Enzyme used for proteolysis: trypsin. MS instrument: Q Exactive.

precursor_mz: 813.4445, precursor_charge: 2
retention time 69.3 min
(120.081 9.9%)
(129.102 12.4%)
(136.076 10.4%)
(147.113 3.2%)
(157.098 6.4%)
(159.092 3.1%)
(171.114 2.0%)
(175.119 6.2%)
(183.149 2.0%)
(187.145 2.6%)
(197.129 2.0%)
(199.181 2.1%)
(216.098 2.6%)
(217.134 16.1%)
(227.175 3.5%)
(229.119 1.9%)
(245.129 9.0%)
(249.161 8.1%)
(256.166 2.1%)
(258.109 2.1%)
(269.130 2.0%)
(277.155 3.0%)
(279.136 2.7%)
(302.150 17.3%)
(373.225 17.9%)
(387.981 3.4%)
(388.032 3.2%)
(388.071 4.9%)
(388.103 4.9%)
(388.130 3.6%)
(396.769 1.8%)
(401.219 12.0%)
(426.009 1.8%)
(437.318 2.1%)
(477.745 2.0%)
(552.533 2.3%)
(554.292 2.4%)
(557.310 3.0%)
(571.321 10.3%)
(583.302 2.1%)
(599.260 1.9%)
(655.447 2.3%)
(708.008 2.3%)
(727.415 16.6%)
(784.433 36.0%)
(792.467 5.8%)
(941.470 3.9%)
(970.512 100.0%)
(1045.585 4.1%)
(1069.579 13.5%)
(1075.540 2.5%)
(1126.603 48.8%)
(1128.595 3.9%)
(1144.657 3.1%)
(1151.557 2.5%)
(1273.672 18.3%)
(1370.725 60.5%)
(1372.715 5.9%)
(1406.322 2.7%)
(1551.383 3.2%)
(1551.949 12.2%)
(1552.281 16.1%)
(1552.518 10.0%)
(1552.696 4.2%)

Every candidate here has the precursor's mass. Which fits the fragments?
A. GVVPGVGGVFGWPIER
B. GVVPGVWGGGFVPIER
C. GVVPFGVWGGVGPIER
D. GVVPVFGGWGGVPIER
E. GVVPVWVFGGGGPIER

Answer: C
Totals of matched b and y ions: 5 for A, 5 for B, 12 for C, 7 for D and 6 for E.

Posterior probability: 99%
Ion assignments: 120.081 (immonium F); 129.102 (a2); 157.098 (b2); 159.092 (immonium W); 175.119 (y1); 197.129 (int. VP); 217.134 (int. PF-CO); 245.129 (int. PF); 256.166 (b3); 302.150 (int. PFG); 401.219 (int. VPFG); 554.292 (y5-NH3); 557.310 (b6); 571.321 (y5); 727.415 (y7); 784.433 (y8); 970.512 (y9); 1069.579 (y10); 1126.603 (y11); 1273.672 (y12); 1370.725 (y13)